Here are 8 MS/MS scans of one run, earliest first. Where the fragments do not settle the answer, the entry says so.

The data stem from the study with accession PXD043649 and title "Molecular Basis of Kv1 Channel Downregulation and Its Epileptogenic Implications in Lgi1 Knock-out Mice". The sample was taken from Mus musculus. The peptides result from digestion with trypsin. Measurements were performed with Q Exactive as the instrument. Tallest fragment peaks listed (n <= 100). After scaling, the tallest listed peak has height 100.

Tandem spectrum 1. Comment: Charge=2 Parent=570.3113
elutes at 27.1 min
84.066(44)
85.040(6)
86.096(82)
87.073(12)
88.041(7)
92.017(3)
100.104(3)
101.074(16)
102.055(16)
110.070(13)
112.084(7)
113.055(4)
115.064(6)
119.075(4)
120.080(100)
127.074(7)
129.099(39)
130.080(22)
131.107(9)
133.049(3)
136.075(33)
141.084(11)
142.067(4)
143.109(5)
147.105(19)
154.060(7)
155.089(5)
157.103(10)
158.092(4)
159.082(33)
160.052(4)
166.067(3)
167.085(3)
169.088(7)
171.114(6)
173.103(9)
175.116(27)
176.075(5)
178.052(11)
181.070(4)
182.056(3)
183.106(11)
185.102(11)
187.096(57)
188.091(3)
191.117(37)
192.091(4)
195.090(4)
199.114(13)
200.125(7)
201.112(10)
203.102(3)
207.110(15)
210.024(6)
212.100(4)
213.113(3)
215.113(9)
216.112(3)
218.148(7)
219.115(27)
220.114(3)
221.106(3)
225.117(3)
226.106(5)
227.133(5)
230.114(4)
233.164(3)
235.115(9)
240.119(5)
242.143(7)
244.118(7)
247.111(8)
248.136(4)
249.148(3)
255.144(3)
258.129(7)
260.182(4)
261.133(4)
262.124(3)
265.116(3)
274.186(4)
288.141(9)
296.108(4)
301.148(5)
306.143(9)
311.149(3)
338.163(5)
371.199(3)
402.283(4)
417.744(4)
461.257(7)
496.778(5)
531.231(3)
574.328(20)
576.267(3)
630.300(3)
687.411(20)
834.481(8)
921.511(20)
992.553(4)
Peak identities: {"y1 +R": 175.116, "y2 +V": 274.186, "y3 +K": 402.283, "y4 +D[Carbamidomethyl]": 574.328, "y5 +I": 687.411, "y6 +F": 834.481, "y6^2": 417.744, "y7 +S": 921.511, "y7^2": 461.257, "y8 +A": 992.553, "y8^2": 496.778, "b2 +FA": 219.115, "b3 +S": 306.143, "y1-17": 158.092, "a2": 191.117, "imm L/I": 86.096, "imm F": 120.080}
Peptide: FASFID[Carbamidomethyl]KVR
Confidence: leaning

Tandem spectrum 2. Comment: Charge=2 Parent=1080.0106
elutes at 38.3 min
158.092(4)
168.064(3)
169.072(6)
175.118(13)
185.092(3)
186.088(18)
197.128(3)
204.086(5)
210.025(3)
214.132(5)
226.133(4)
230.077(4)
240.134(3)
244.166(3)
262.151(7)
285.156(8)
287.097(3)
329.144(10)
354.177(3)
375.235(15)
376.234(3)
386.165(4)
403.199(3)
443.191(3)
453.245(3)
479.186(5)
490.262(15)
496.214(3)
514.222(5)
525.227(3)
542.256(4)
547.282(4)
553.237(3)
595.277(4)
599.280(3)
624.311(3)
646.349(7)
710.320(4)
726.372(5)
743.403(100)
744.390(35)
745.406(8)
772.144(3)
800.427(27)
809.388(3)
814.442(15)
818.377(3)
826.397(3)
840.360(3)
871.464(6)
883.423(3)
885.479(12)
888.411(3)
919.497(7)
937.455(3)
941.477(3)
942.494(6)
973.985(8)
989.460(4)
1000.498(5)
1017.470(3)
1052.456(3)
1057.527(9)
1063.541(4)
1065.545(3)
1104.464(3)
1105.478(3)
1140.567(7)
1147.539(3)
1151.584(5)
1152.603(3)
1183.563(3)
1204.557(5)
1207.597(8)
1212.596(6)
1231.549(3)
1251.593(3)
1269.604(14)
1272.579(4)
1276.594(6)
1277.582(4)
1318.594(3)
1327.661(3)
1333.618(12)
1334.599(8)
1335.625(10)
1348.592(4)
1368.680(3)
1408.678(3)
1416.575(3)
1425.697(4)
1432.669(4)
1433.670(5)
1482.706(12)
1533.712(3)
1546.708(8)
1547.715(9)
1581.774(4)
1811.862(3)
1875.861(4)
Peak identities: {"y1 +R": 175.118, "y2 +S": 262.151, "y3 +L": 375.235, "y4 +D": 490.262, "y6 +GV": 646.349, "y7 +P": 743.403, "y8 +A": 814.442, "y9 +A": 885.479, "y10 +D[Carbamidomethyl]": 1057.527, "y11 +M[Oxidation]": 1204.557, "y12 +E": 1333.618, "y13 +V": 1432.669, "y14 +N": 1546.708, "b2 +GQ": 186.088, "b3 +V": 285.156, "b6 +GGD": 514.222, "b9 +VNV": 826.397, "y7-17": 726.372, "y11-64": 1140.567, "y12-64": 1269.604, "y13-64": 1368.680, "b6-18": 496.214, "b7-18": 595.277, "b9-17": 809.388, "a2": 158.092, "int. GGD": 230.077, "int. AAP": 240.134, "int. DVN": 329.144, "int. GDVN": 386.165, "y13 M+1": 1433.670, "y14 M+1": 1547.715}
Peptide: GQVGGDVNVEM[Oxidation]D[Carbamidomethyl]AAPGVDLSR
Confidence: tentative
Not ruled out: GQVGGDVNVE[Carbamidomethyl]M[Oxidation]DAAPGVDLSR - doubtful
Localization is not certain.

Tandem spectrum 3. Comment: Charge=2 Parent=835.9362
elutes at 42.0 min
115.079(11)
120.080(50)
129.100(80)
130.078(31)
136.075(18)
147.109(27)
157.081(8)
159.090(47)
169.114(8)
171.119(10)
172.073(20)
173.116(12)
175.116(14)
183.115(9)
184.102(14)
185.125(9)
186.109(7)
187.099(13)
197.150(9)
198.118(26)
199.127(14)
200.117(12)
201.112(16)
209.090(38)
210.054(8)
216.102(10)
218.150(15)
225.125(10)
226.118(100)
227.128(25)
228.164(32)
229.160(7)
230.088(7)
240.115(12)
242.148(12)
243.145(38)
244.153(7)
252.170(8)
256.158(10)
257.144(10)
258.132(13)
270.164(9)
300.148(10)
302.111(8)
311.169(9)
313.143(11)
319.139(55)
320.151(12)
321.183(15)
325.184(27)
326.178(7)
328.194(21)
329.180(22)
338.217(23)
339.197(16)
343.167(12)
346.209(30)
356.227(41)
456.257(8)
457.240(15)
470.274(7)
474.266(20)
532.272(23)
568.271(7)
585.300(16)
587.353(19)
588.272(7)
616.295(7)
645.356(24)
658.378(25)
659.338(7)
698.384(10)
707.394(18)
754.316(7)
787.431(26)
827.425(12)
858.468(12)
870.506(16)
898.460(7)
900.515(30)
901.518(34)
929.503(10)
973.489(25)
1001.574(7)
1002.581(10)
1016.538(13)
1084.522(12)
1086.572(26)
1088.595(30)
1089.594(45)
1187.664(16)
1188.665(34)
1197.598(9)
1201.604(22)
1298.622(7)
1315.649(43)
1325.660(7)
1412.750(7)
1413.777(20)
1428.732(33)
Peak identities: {"y2 +AK": 218.150, "y3 +Q": 346.209, "y4 +Q": 474.266, "y5 +L": 587.353, "y6 +A": 658.378, "y7 +E": 787.431, "y8 +E[Carbamidomethyl]": 973.489, "y9 +L": 1086.572, "y10 +D": 1201.604, "y11 +N": 1315.649, "y12 +L": 1428.732, "b2 +NK": 243.145, "b3 +L": 356.227, "b4 +N": 470.274, "b5 +D": 585.300, "b6 +L": 698.384, "b9 +E[Carbamidomethyl]EA": 1084.522, "b10 +L": 1197.598, "b11 +Q": 1325.660, "y1-18": 129.100, "y3-17": 329.180, "y4-18": 456.257, "y4-17": 457.240, "y11-17": 1298.622, "b2-17": 226.118, "b3-18": 338.217, "b3-17": 339.197, "b5-17": 568.271, "parent-17^2": 827.425}
Peptide: NKLNDLE[Carbamidomethyl]EALQQAK
Confidence: tentative
Not ruled out: NKLNDLEE[Carbamidomethyl]ALQQAK - doubtful
Localization is not certain.

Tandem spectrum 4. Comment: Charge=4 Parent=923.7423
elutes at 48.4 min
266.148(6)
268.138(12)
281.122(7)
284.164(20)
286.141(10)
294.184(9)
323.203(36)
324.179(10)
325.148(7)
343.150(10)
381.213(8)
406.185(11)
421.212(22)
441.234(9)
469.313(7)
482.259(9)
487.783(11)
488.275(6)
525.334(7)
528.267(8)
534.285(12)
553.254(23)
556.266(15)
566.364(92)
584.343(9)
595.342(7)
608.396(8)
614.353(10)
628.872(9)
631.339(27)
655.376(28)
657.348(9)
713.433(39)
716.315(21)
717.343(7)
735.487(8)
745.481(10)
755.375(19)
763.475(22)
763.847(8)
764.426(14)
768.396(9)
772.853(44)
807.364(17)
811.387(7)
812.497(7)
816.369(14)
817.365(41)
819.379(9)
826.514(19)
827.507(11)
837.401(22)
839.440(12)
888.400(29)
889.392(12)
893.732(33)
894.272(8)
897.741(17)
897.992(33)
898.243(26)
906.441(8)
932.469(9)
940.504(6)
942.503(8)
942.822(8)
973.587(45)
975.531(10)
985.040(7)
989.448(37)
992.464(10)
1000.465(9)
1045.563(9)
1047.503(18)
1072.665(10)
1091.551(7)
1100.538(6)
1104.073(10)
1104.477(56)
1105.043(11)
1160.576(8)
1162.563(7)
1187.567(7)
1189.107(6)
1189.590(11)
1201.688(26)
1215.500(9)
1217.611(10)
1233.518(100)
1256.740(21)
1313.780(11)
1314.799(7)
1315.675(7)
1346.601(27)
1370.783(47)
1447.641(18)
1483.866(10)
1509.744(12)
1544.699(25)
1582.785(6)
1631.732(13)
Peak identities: -
Peptide: no peptide assigned

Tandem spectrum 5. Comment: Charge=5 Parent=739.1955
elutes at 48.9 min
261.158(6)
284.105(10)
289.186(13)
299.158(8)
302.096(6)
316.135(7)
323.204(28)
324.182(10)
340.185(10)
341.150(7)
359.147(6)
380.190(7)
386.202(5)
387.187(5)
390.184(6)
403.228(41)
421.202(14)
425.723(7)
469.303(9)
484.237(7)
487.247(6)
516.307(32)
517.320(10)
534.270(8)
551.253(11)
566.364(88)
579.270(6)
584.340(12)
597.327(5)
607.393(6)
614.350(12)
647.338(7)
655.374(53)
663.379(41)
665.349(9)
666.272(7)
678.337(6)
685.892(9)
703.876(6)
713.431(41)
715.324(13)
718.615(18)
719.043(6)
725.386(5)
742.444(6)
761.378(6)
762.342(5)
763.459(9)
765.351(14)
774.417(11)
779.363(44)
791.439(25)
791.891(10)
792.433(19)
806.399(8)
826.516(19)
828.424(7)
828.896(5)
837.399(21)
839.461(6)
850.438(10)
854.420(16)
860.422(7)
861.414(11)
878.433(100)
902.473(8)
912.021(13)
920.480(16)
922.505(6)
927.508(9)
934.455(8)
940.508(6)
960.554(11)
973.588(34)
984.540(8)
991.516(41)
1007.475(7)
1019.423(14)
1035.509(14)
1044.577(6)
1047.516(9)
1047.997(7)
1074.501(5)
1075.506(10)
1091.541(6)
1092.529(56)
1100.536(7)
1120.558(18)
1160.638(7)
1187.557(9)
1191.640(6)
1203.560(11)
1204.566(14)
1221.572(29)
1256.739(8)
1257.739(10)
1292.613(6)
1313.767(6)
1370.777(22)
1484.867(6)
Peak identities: -
Peptide: unassigned

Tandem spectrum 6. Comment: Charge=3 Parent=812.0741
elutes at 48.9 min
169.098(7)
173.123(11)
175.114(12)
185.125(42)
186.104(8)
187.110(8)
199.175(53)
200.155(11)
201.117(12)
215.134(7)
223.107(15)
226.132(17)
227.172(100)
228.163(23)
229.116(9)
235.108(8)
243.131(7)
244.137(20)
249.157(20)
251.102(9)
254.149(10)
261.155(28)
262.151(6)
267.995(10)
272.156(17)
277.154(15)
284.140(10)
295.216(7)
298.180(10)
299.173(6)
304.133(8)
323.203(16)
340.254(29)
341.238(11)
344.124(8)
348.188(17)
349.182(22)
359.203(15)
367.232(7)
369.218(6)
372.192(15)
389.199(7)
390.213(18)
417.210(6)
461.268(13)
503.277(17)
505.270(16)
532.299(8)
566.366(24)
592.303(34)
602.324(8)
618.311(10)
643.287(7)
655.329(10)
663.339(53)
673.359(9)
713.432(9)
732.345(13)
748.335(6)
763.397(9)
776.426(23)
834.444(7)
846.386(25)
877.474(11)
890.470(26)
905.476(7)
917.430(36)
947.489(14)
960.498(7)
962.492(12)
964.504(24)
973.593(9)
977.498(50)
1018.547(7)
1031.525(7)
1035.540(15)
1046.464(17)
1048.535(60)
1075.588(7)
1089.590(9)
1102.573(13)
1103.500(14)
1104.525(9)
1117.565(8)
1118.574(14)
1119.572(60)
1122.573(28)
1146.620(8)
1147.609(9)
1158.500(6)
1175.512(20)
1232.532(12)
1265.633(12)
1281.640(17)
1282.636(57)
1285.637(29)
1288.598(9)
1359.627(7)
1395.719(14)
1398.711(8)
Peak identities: {"y2 +NK": 261.155, "y4 +LE": 503.277, "y5 +D": 618.311, "y6 +N": 732.345, "y7 +N": 846.386, "y8 +A": 917.430, "y9 +E": 1046.464, "y10 +E": 1175.512, "y11 +L": 1288.598, "y12 +A": 1359.627, "b2 +LA": 185.125, "b3 +S": 272.156, "b9": 1075.588, "b10 +A": 1146.620, "y3-18": 372.192, "y10-17": 1158.500, "b3-18": 254.149, "b4-18": 417.210}
Peptide: LASYLD[Carbamidomethyl]KVQALEEANNDLENK
Confidence: doubtful
Not ruled out: LASYLDK[Carbamidomethyl]VQALEEANNDLENK - doubtful
Localization is not certain.

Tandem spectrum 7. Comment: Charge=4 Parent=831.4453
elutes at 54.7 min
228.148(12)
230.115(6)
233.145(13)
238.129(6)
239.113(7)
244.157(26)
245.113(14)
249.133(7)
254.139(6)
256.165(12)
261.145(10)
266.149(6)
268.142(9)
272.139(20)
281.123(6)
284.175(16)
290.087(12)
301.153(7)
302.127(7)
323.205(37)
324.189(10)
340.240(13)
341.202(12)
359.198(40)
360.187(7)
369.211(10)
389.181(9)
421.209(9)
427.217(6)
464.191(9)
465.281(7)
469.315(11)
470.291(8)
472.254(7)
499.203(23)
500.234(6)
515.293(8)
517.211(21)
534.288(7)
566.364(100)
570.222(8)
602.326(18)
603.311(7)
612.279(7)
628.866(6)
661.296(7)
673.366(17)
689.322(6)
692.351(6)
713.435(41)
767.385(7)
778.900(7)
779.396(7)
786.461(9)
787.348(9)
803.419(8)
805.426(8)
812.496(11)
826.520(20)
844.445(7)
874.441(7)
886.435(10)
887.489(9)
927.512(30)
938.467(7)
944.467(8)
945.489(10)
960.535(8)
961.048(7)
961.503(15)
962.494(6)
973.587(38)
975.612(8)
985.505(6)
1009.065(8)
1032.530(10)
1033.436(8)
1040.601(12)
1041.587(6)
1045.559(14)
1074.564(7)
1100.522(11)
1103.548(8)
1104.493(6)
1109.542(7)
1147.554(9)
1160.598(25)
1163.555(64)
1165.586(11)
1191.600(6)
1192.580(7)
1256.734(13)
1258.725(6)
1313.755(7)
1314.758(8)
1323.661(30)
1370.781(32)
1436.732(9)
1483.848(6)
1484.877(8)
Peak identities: {"y4": 469.315, "y5 +P": 566.364, "y6 +F": 713.435, "y7 +I": 826.520, "y8 +F": 973.587, "y11 +PSV": 1256.734, "y11^2": 628.866, "y12 +G": 1313.755, "y13 +G": 1370.781, "y14 +L": 1483.848, "y18^2": 960.535, "y19^2 +P": 1009.065, "y27^3": 985.505, "y30^3 +VAP": 1074.564, "b4": 369.211, "int. PPK": 323.205, "int. PPPE": 421.209, "int. PPPEL": 534.288, "int. PSTC[Carbamidomethyl]SK": 661.296, "y12 M+1": 1314.758}
Peptide: TVAPSTC[Carbamidomethyl]SKP[Oxidation]TC[Carbamidomethyl]PPPELLGGPSVFIFPPKPK
Confidence: doubtful
Not ruled out: TVAP[Oxidation]STC[Carbamidomethyl]SKPTC[Carbamidomethyl]PPPELLGGPSVFIFPPKPK - doubtful; TVAPSTC[Carbamidomethyl]SKPTC[Carbamidomethyl]P[Oxidation]PPELLGGPSVFIFPPKPK - doubtful
Localization is not certain.

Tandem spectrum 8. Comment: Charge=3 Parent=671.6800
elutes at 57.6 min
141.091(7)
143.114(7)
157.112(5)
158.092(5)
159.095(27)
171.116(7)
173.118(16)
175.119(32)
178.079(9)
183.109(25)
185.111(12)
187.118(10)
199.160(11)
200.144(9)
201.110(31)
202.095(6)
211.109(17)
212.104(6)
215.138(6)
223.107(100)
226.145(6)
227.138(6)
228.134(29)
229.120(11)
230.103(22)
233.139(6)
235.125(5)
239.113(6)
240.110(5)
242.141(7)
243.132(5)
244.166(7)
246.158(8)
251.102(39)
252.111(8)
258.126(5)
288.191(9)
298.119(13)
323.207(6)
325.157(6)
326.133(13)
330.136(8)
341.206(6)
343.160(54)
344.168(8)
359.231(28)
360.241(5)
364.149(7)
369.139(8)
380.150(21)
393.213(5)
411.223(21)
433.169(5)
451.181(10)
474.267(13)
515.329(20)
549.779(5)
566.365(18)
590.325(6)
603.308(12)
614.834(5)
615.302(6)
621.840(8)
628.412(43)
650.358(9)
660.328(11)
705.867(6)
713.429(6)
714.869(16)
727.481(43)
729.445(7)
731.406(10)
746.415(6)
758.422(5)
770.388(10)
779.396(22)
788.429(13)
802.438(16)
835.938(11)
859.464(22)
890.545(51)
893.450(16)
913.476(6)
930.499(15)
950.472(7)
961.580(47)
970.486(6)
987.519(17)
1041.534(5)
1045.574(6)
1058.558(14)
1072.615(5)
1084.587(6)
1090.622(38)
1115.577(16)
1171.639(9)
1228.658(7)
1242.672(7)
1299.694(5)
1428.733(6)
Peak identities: {"y1 +R": 175.119, "y2 +A": 246.158, "y4 +DL": 474.267, "y5 +E": 603.308, "y6 +K": 731.406, "y7 +A": 802.438, "y8 +Q": 930.499, "y9 +Q": 1058.558, "y10 +L": 1171.639, "y11 +A": 1242.672, "y11^2": 621.840, "y12 +E[Carbamidomethyl]": 1428.733, "y12^2": 714.869, "y13^2 +E": 779.396, "y14^2 +L": 835.938, "y15^2 +D": 893.450, "y16^2 +N": 950.472, "b2 +LN": 228.134, "b3 +D": 343.160, "b12^2": 705.867, "b13^2 +E": 770.388, "y1-17": 158.092, "y4-17^2": 229.120, "y7-17^2": 393.213, "y8-17": 913.476, "y9-17": 1041.534, "b2-17": 211.109, "b3-17": 326.133}
Peptide: LNDLEE[Carbamidomethyl]ALQQAKEDLAR
Confidence: tentative
Not ruled out: LNDLEEALQQAK[Carbamidomethyl]EDLAR - doubtful; LNDLEEALQQAKE[Carbamidomethyl]DLAR - doubtful
Localization is not certain.